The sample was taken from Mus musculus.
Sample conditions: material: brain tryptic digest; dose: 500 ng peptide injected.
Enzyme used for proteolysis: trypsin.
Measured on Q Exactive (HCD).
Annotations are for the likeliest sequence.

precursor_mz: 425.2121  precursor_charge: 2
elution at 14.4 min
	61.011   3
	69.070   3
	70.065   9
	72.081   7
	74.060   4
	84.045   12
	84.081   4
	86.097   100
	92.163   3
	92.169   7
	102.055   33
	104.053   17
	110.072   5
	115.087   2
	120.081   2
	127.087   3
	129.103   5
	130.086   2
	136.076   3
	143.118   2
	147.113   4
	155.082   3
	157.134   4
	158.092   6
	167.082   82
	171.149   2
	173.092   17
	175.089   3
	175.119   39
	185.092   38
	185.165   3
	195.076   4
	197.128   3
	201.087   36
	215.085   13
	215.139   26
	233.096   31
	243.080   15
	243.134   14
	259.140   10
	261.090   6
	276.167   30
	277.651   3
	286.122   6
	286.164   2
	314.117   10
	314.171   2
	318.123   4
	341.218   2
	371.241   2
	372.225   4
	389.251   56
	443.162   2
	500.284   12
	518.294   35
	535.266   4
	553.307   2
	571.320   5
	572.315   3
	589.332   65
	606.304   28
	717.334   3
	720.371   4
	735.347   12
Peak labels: y1 +R 175.119; y2 +T 276.167; y3 +L 389.251; y4 +E 518.294; y5 +A 589.332; y6 +M 720.371; b2 +EM 261.090; y1-NH3 158.092; y2-NH3 259.140; y3-H2O 371.241; y3-NH3 372.225; y4-H2O 500.284; y5-H2O 571.320; y5-H2O 2+ 286.164; b2-H2O 243.080; b3-H2O 314.117; b4-H2O 443.162; a1 102.055; a2 233.096; int AE-CO 173.092; int LT-H2O 197.128; int AE 201.087; int LT 215.139; imm T 74.060; imm E-H2O 84.045; imm L/I 86.097; imm M 104.053
Best match: EMAELTR (0.99)
Mods: none | Molecular formula: C34H60N10O13S | Theoretical neutral mass: 848.4062 Da | Bond coverage: 6 of 6 | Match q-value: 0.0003 | Precursor neutral mass: 848.410 Da | Residues whose order the peaks leave open: none
Probable co-eluting peptide: IEASLC[Carbamidomethyl]R/2 at m/z 424.72, with b2 243.134; b3 314.171; y4 535.266; y5 606.304; y6 735.347